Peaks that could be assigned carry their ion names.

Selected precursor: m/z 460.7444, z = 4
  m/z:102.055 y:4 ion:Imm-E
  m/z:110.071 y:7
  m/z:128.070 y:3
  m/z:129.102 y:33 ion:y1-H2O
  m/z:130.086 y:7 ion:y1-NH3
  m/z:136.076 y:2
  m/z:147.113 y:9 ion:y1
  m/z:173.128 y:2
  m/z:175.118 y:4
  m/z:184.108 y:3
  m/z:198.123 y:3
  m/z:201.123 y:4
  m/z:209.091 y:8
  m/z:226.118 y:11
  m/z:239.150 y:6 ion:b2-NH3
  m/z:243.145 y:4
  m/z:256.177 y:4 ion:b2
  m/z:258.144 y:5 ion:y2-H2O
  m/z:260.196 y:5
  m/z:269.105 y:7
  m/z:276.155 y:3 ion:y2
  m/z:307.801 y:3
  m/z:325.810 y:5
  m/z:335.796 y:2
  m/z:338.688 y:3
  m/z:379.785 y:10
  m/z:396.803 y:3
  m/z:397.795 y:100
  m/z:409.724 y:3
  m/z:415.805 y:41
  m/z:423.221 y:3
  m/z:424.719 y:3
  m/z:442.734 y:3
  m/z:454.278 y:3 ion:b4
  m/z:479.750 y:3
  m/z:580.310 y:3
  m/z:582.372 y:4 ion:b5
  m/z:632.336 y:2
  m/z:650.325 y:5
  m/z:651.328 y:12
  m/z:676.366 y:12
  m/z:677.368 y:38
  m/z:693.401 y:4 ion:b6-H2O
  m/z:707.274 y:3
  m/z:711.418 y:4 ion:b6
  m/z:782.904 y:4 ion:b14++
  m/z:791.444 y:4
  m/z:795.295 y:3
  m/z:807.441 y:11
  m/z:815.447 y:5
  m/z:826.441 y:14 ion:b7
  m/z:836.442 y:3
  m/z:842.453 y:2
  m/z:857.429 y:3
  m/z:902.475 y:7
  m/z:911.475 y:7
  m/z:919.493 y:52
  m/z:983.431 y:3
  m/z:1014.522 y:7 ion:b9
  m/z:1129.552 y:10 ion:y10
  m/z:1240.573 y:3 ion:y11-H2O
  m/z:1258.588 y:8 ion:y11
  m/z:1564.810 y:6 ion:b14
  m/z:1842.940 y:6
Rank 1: VRPTKEDTSPRPAEEK [99%]
Chemical formula: C77H130N24O28
From protein: Testis-specific H1 histone (H1-7, Q8CJI4)
Precursor neutral mass: 1838.948 Da
Residues the ladder does not order: V1-R2, P3-T4, T8-S9, P10-E14

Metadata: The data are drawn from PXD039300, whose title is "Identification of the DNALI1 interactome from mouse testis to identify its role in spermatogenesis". The biological source of the sample is Mus musculus. Testis lysate immunoprecipitated with anti-DNALI1 antibody and protein A/G beads; eluates acetone-precipitated, trypsin-digested; nanoLC on C18 PepMap 25 cm column, 53 min gradient, Orbitrap Fusion, HCD data-dependent acquisition. Experimental condition: material: testis; genotype: wild type; treatment: anti-DNALI1 immunoprecipitation; extract: anti-DNALI1 immunoprecipitate; method: Orbitrap Fusion HCD DDA. The protein sample was treated with trypsin for digestion. Multiply charged fragments may be listed at their singly charged m/z, since the data were charge-deconvoluted.